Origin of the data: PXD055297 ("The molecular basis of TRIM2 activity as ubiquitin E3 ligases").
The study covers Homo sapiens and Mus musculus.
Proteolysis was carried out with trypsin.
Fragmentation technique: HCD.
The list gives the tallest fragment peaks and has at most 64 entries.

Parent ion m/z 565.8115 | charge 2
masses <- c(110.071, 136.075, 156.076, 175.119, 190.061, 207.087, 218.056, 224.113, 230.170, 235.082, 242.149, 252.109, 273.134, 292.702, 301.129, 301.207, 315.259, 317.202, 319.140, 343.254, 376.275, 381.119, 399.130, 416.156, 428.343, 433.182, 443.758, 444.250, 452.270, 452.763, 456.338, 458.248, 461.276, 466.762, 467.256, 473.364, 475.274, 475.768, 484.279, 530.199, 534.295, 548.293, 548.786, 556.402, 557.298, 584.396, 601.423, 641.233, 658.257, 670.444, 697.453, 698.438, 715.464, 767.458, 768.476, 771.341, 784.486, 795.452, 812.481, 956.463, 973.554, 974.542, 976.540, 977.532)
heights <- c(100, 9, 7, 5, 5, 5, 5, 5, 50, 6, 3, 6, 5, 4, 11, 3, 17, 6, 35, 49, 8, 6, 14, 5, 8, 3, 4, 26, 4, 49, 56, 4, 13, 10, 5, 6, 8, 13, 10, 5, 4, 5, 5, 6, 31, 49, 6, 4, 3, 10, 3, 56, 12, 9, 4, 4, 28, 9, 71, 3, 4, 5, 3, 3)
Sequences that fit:
1) (tmt)-LIQNNHY (0.99)
Mods: a TMT 6/10/11-plex tag on the N-terminus
Formula: C48[13C]4H80N13[15N]O14
Theoretical neutral mass: 1129.6083 Da
Bond coverage: 6 of 6
Peptide ends: one end was not made by the enzyme
Stretches of unproven order: none
Explained peaks:
* 319.140 = y2
* 433.182 = y3
* 343.254 = b1
* 456.338 = b2
* 584.396 = b3
* 698.438 = b4
* 812.481 = b5
* 475.274 = b6 2+
* 301.129 = y2-H2O
* 416.156 = y3-NH3
* 530.199 = y4-NH3
* 658.257 = y5-NH3
* 771.341 = y6-NH3
* 795.452 = b5-NH3
* 466.762 = b6-NH3 2+
* 315.259 = a1
* 428.343 = a2
* 556.402 = a3
* 670.444 = a4
* 784.486 = a5
* 557.298 = precursor-NH3 2+
* 224.113 = internal NH-CO
* 242.149 = internal IQ
* 252.109 = internal NH
* 110.071 = imm H
* 136.075 = imm Y
* 230.170 = intact tag